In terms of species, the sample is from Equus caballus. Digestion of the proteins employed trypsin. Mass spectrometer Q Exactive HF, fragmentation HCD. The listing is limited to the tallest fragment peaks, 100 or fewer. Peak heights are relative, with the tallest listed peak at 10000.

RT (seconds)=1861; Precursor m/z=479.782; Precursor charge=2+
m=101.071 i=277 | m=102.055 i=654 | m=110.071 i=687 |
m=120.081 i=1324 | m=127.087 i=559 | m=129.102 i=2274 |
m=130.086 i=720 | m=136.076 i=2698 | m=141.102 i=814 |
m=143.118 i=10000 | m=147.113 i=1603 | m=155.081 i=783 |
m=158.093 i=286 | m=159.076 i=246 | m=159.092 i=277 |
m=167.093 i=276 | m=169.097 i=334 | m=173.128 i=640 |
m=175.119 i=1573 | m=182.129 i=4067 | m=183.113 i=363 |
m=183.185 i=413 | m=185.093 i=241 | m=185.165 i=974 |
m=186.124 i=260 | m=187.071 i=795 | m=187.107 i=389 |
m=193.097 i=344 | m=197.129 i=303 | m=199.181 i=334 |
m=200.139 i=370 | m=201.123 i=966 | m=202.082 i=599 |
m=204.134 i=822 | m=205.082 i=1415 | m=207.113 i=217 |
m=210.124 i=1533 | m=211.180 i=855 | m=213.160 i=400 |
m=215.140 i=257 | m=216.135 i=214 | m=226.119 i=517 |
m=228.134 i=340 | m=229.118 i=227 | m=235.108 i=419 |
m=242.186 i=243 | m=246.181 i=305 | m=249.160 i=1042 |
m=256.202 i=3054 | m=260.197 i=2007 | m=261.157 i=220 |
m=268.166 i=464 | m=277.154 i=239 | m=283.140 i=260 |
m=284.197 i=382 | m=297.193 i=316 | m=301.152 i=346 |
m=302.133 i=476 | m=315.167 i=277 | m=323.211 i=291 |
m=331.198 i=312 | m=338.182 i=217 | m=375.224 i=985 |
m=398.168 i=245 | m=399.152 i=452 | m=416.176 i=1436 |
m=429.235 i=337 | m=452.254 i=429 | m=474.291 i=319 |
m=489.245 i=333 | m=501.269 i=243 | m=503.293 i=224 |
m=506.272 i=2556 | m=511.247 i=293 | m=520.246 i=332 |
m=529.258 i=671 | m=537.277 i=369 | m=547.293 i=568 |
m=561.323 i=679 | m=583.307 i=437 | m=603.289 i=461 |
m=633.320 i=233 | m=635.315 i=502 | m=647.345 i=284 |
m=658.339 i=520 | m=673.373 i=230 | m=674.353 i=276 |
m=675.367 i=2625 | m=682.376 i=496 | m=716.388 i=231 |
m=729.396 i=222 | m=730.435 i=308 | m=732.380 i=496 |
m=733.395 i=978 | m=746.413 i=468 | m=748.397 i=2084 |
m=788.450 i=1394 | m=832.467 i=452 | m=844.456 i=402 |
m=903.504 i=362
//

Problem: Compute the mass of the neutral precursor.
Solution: 957.549 Da; that is (m/z − 1.00728) times 2.

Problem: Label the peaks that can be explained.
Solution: 147.11 -> y1+, 260.20 -> y2+, 375.22 -> y3+, 474.29 -> y4+, 561.32 -> y5+, 675.37 -> y6+, 788.45 -> y7+, 284.20 -> b2+, 129.10 -> y1-H2O+, 130.09 -> y1-NH3+, 242.19 -> y2-H2O+, 658.34 -> y6-NH3+, 143.12 -> a1+, 256.20 -> a2+, 283.14 -> NSV-H2O internal, 301.15 -> NSV internal, 302.13 -> SVD internal, 315.17 -> INS internal, 416.18 -> NSVD internal

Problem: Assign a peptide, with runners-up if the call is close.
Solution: (+57.02)-IINSVDIK
Assignment confidence: very likely

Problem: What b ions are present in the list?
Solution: b2.